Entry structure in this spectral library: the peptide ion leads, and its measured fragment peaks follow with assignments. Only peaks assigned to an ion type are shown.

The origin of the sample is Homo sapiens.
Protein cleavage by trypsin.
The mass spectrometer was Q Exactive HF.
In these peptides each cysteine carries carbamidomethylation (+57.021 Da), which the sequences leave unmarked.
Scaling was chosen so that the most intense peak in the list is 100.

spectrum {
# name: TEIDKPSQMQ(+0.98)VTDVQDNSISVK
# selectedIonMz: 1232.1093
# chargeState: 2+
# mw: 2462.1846
129.103 <73>(y1-H2O) 147.113 <17>(y1) 201.124 <9>(int VT)
203.103 <19>(a2) 229.119 <15>(int ID) 231.098 <100>(b2)
244.130 <44>(int DK) 333.214 <38>(y3) 344.184 <16>(b3)
357.214 <17>(int IDK) 446.300 <9>(y4) 459.209 <32>(b4)
533.334 <14>(y5) 587.306 <14>(b5) 647.376 <27>(y6)
671.315 <11>(b12-H2O++) 762.402 <15>(y7) 890.454 <17>(y8)
899.453 <9>(b8) 938.968 <9>(y17++) 989.533 <18>(y9)
990.529 <19>(y9 13C) 1003.012 <39>(y18++) 1060.524 <10>(y19++)
1104.557 <11>(y10) 1117.069 <13>(y20++) 1159.541 <10>(b10)
1205.607 <23>(y11) 1206.608 <28>(y11 13C) 1223.117 <12>(p-H2O++)
1223.610 <30>(p-NH3++) 1258.617 <13>(b11) 1304.674 <12>(y12)
1305.668 <16>(y12 13C) 1433.730 <13>(y13) 1474.683 <17>(b13)
1564.783 <16>(y14) 1573.743 <12>(b14) 1816.849 <9>(b16)
1876.923 <56>(y17)
}
Est. probability: 90%

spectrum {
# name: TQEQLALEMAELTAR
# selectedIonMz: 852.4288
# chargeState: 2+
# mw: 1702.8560
175.120 <33>(y1) 230.114 <54>(b2) 359.158 <24>(b3)
460.290 <12>(y4) 487.215 <14>(b4) 589.336 <11>(y5)
600.298 <8>(b5) 660.375 <16>(y6) 791.408 <28>(y7)
920.450 <54>(y8) 1033.537 <71>(y9) 1104.574 <100>(y10)
1217.658 <40>(y11) 1345.716 <19>(y12) 1474.767 <29>(y13)
}
Est. probability: 90%